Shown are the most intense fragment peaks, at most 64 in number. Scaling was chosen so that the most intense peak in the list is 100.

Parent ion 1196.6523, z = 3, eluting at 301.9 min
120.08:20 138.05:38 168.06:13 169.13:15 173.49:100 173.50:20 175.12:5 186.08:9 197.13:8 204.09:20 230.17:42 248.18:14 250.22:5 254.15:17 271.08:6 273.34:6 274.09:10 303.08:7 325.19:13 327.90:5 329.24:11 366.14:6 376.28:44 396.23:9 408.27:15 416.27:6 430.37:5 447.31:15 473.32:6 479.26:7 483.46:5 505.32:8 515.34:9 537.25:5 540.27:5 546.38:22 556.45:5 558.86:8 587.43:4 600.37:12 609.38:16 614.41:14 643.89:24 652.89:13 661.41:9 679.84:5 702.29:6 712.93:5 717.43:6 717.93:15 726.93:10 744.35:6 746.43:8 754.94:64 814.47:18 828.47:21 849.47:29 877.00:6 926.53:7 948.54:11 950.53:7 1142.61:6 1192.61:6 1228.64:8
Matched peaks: y(1) +K[TMT6plex] = 376.28; y(2) +A = 447.31; y(3) +V = 546.38; y(4) +D = 661.41; y(6) +GM = 849.47; y(7) +V = 948.54; y(9) +DE = 1192.61; b(1) +[TMT6plex]-K[TMT6plex] = 587.43; b(3)^2 +LD = 408.27; b(6)^2 +SLT = 558.86; b(7)^2 +T = 609.38; b(8)^2 +S = 652.89; b(10)^2 +FG = 754.94; b(11)^2 +F = 828.47; b(12)^2 +P = 877.00; b(13)^2 +V = 926.53; b(7)-H2O^2 = 600.37; b(8)-H2O^2 = 643.89; b(9)-H2O^2 = 717.43; b(10)-NH3^2 = 746.43; internal PV-CO = 169.13; internal PV = 197.13; internal PVG = 254.15; internal PVGA = 325.19; internal PVGAA = 396.23; immonium F = 120.08; intact tag = 230.17
Plausible peptides: {"[TMT6plex]-K[TMT6plex]LDSLTTSFGFPVGAATLMDEVGMDVAK[TMT6plex]": 0.99}
Formula: C152[13C]12H266N33[15N]3O48S2; Intensity explained: 51%; Residues the ladder does not order: L2-D3, S4-T6, F9-G10, G14-M19, D20-E21, G23-M24

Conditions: Source species: Sus scrofa domesticus. Conditions of this sample: strain: Large White; material: myocardial tissue. The protease used was trypsin. MS2 spectra: HCD, acquired on Orbitrap Fusion.